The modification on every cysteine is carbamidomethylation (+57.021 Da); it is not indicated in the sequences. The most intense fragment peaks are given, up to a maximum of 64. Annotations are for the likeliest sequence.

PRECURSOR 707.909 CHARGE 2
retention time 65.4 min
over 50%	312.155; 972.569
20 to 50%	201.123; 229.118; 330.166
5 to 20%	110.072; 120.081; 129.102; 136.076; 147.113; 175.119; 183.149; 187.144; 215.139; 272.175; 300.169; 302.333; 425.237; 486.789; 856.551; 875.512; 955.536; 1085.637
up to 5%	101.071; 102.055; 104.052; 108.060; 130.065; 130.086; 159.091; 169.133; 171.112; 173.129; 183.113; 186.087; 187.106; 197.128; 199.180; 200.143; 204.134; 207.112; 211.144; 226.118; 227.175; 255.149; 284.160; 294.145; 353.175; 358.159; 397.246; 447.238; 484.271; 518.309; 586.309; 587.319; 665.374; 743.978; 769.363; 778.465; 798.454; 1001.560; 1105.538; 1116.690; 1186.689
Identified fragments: y1 at 175.119 | y4 at 518.309 | y5 at 665.374 | y6 at 778.465 | y7 at 875.512 | y8 at 972.569 | y8^2 at 486.789 | y9 at 1085.637 | y10 at 1186.689 | b2 at 229.118 | b3 at 330.166 | y8-17 at 955.536 | b3-18 at 312.155 | b4-18 at 425.237 | a2 at 201.123 | int(LP-28) at 183.149 | int(LT-28) at 187.144 | int(LT-18) at 197.128 | int(LP) at 211.144 | int(LT) at 215.139 | int(PPLFM) at 586.309 | immonium M at 104.052 | immonium F at 120.081
Peptide: DLTLPPLFMVIR (confidence 0.99)
Modified residues: none
Calculated mass: 1413.8054 Da
Share of listed intensity explained: 66%
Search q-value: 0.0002
Organism: Giardia duodenalis
Residues the ladder does not order: D1-L2, M9-I11

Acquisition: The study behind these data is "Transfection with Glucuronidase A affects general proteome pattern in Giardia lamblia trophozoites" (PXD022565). Derived from Giardia duodenalis assemblage B. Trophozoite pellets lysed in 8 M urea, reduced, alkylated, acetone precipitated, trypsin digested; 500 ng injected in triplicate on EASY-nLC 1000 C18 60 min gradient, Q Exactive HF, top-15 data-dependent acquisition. Sample details: strain: WBC6; material: trophozoites; genotype: wild type (untransfected); medium: modified TYI-S-33. For digestion, trypsin was used. The instrument was Q Exactive HF, and the fragmentation method was HCD.